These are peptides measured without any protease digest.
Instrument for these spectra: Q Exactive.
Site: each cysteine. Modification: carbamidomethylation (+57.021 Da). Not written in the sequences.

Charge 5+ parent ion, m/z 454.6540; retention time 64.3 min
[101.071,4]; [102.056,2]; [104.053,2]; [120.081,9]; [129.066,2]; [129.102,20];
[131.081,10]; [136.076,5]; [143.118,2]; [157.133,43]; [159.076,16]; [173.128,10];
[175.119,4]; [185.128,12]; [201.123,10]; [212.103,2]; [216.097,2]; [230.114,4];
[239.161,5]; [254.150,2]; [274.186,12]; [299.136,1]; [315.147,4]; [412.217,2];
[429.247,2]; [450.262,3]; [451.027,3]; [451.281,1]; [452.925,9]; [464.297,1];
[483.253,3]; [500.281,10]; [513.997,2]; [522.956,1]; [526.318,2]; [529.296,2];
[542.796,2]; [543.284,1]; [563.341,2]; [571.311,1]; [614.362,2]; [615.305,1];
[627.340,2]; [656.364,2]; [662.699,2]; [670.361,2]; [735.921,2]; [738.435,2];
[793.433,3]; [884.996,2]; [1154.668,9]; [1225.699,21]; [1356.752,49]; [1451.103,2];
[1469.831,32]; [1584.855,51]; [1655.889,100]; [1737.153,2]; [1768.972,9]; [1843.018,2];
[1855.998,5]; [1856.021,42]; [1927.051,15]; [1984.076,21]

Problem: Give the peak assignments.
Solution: 101.07 (imm Q), 102.06 (imm E), 104.05 (imm M), 129.07 (int. GA), 131.08 (int. TG-CO), 157.13 (a2), 159.08 (int. TG), 173.13 (int. SL-CO), 175.12 (y1), 185.13 (b2), 201.12 (int. SL), 212.10 (int. TGA-H2O), 216.10 (int. GAS), 230.11 (int. TGA), 274.19 (y2), 452.93 (y11^3+), 483.25 (b6-H2O), 500.28 (y4), 670.36 (y11-NH3^2+), 738.44 (y6-H2O), 885.00 (y15^2+), 1154.67 (y9), 1225.70 (y10), 1356.75 (y11), 1469.83 (y12), 1584.86 (y13), 1655.89 (y14), 1768.97 (y15), 1856.02 (y16), 1927.05 (y17), 1984.08 (y18)

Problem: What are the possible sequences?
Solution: AITGASLADIMAKRNQKPEVR (prob. 99%)

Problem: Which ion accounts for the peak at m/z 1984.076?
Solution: The ion y18 accounts for m/z 1984.076: the last 18 residues (GASLADIMAKRNQKPEVR), charge 1+.